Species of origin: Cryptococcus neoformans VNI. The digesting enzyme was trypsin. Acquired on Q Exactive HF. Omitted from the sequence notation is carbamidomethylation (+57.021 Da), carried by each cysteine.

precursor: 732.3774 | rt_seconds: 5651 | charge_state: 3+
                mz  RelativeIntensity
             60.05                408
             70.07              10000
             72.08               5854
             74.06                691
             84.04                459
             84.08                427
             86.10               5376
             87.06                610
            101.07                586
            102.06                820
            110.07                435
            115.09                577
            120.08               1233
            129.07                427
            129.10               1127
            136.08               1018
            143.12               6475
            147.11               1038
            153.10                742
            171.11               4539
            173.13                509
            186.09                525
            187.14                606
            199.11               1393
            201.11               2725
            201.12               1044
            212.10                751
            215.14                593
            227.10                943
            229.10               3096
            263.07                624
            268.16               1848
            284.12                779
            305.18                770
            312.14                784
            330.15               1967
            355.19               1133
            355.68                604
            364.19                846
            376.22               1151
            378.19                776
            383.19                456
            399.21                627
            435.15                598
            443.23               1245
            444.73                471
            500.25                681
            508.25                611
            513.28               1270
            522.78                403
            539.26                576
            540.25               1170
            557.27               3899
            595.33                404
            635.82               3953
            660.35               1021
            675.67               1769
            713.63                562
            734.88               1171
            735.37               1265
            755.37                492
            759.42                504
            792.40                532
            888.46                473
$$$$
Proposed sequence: GLPMTLNPTPEGVEVFHAGTK, secure
Molecular formula: C98H155N25O30S; Calculated mass: 2194.1092 Da; Error: +0.5 ppm; Explained intensity: 86%; Bond coverage: 14 of 20; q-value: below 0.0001; Source protein: Bifunctional purine biosynthetic protein ADE5,7 (ADE57, J9VYP5); Species: Cryptococcus neoformans; Neutral mass: 2194.110 Da
Ion assignments: 147.11: y1, 74.06: y1++, 305.18: y3, 376.22: y4, 513.28: y5, 660.35: y6, 759.42: y7, 888.46: y8, 444.73: y8++, 522.78: y10++, 635.82: y12++, 734.88: y14++, 675.67: y19+++, 171.11: b2, 268.16: b3, 399.21: b4, 500.25: b5, 129.10: y1-H2O, 153.10: b2-H2O, 595.33: b6-H2O, 143.12: a2, 101.07: internal AG-CO, 129.07: internal AG, 187.14: internal TL-CO, 199.11: internal PT, 201.11: internal PM-CO, 212.10: internal NP, 215.14: internal TL, 227.10: internal PE, 229.10: internal PM, 284.12: internal PEG, 312.14: internal PMT-H2O, 330.15: internal PMT, 383.19: internal PEGV, 443.23: internal LPMT, 557.27: internal PMTLN, 70.07: imm. P, 72.08: imm. V, 84.04: imm. E-H2O, 84.08: imm. K-NH3, 86.10: imm. L/I, 87.06: imm. N, 102.06: imm. E, 110.07: imm. H, 120.08: imm. F, 735.37: y14++ isotope